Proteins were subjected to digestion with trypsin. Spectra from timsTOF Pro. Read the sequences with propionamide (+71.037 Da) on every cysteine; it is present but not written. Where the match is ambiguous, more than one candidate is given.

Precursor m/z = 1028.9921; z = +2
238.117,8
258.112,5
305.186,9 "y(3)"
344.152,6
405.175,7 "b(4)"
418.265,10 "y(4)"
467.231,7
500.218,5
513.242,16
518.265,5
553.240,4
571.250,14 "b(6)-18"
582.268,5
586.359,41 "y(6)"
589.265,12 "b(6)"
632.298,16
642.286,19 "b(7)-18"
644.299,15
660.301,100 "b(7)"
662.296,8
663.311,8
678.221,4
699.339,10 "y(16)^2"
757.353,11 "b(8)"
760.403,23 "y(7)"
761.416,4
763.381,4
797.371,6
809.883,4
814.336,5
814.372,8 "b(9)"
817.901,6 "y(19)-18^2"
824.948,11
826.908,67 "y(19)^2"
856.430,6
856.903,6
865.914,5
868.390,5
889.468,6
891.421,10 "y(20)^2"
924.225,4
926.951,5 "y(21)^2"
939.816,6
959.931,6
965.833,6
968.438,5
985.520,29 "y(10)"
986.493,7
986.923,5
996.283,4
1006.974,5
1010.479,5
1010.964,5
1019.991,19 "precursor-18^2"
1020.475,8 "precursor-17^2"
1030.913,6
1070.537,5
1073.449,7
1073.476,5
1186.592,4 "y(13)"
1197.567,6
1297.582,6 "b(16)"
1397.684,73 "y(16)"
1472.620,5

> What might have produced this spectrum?
FGAEPSAPGGGGSPGACPALGTK
Assignment confidence: almost certain, 99%
Also possible: -

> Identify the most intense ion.
The signal at m/z 660.301 is annotated b(7): the first 7 residues (FGAEPSA), charge 1+.

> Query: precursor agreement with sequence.
Theoretical m/z = 1028.9915, thus error = +0.6 ppm.